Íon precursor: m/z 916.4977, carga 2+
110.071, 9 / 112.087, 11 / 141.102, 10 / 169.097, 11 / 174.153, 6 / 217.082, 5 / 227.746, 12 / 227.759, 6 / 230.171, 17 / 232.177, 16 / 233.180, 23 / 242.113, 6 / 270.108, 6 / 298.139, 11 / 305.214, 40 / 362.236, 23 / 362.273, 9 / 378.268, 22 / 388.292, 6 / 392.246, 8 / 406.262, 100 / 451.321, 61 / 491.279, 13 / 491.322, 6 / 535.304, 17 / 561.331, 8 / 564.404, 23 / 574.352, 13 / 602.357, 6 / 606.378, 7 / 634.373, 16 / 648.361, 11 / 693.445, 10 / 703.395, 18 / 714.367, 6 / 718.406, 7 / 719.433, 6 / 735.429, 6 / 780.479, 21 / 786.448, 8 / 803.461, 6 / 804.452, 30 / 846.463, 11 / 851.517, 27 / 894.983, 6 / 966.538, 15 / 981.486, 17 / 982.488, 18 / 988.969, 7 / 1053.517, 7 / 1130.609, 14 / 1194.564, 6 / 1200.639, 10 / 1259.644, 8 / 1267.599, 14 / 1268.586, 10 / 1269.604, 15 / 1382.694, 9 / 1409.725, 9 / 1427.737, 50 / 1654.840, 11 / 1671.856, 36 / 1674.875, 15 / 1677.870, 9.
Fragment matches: 451.321 y1+, 564.404 y2+, 693.445 y3+, 780.479 y4+, 851.517 y5+, 966.538 y6+, 406.262 b1+, 574.352 b3+, 703.395 b4+, 981.486 b6+, 1268.586 b9+, 1409.725 y10-NH3+, 378.268 a1+, 298.139 int PAQ[Deamidated], 305.214 cleaved tag, 982.488 b6+ isotope
Proposed peptide: [TMTpro]-TPAQ[Deamidated]YDASELK[TMTpro] (99%)
Modified residues: a TMTpro tag on the N-terminus, deamidation on Q4 and a TMTpro tag on K11 | Elemental formula: C69[13C]14H132N14[15N]4O27 | Theoretical neutral mass: 1830.9860 Da | Bond coverage: 9 of 10 | Observed mass: 1830.981 Da | Residues the ladder does not order: P2-A3

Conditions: Taxon: Homo sapiens. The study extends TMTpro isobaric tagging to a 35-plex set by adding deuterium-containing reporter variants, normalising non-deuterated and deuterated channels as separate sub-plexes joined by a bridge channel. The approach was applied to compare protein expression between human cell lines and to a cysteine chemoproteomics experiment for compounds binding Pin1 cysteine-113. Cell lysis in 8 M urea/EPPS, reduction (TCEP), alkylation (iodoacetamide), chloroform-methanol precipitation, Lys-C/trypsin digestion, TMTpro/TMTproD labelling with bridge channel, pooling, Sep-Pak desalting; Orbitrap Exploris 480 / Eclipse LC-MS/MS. Digestion: trypsin. The technique used to fragment the peptides was HCD.